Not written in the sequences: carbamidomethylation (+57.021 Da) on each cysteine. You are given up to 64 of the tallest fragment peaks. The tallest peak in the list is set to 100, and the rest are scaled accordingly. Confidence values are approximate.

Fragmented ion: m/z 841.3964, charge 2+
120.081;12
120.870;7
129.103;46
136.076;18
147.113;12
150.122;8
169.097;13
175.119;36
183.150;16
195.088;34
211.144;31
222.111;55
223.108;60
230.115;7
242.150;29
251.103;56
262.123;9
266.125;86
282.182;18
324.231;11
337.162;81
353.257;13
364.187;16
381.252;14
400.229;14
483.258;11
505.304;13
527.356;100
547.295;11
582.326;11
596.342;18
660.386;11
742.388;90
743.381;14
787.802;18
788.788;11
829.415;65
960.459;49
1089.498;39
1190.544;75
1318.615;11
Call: SYLQTQ(+0.98)MSPGSTPQR, near certain
Modifications: deamidation on Q6 | Monoisotopic mass: 1680.7777 Da | Matched intensity: 45% | Protein match: Peroxisomal acyl-coenzyme A oxidase 2 (ACOX2, Q99424) | Residues: 454-468 | Taxon: Homo sapiens | Measured neutral mass: 1680.778 Da
Ions assigned: 742.388: y7 | 1190.544: y11 | 829.415: y8 | 223.108: a2 | 251.103: b2 | 960.459: y9 | 1089.498: y10 | 175.119: y1 | 242.150: internal LQ | 136.076: imm. Y | 364.187: b3 | 400.229: y3 | 1318.615: y12 | 230.115: internal QT

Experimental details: organism=Homo sapiens. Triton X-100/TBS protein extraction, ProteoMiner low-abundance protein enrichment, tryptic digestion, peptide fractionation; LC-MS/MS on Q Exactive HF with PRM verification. Experimental condition: material: liver tissue; method: LC-MS/MS, Q Exactive HF. The peptides come from proteins digested with trypsin. How were the ions fragmented? By HCD.